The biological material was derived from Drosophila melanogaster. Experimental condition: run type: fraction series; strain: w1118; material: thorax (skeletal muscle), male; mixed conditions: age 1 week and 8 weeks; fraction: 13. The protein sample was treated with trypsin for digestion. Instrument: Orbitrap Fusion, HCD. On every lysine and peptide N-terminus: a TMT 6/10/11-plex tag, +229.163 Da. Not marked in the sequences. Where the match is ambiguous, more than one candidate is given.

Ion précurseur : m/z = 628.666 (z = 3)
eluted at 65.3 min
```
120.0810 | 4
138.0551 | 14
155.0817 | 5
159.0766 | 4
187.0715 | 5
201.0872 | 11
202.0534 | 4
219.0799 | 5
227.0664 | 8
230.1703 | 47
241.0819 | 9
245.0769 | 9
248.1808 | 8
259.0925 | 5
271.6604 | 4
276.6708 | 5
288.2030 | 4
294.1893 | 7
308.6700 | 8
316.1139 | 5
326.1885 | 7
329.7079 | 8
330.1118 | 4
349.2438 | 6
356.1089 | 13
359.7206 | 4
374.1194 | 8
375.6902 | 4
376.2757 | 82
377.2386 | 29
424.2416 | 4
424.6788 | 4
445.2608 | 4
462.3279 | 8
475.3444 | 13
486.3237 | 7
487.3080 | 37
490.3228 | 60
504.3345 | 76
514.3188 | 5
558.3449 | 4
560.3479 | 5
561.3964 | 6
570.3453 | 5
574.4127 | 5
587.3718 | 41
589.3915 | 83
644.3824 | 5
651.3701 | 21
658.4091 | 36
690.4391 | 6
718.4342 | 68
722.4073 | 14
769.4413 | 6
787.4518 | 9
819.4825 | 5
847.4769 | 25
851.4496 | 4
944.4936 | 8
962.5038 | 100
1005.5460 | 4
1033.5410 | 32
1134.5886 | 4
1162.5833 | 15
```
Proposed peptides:
#1 FIVEEDAEAM[+15.9949]QK (confidence 99%)
Modified residues: oxidation on M10
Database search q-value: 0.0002
From protein: Troponin C, isoform 3 (TpnC73F, P47949)
Location: 79-90
Organism: Drosophila melanogaster
Measured neutral mass: 1882.976 Da
Fragment annotation: 962.5038 is b6+, 589.3915 is b3+, 376.2757 is y1+, 504.3345 is y2+, 718.4342 is b4+, 490.3228 is b2+, 230.1703 is cleaved tag, 587.3718 is y3-CH4SO+, 487.3080 is y2-NH3+, 658.4091 is y4-CH4SO+, 1033.5410 is b7+, 377.2386 is b1+, 847.4769 is b5+, 651.3701 is y3+, 1162.5833 is b8+, 722.4073 is y4+, 356.1089 is internal EED-H2O, 201.0872 is internal AE, 245.0769 is internal ED, 787.4518 is y5-CH4SO+, 241.0819 is internal EE-H2O, 227.0664 is internal ED-H2O, 944.4936 is b6-H2O+, 462.3279 is a2+, 374.1194 is internal EED, 326.1885 is y3++, 294.1893 is y3-CH4SO++, 486.3237 is y2-H2O+, 690.4391 is a4+, 561.3964 is a3+, 349.2438 is a1+, 187.0715 is internal DA, 819.4825 is a5+, 316.1139 is internal EDA, 219.0799 is internal AM[+15.9949], 259.0925 is internal EE, 159.0766 is internal DA-CO, 1005.5460 is a7+, 1134.5886 is a8+, 851.4496 is y5+, 120.0810 is imm. F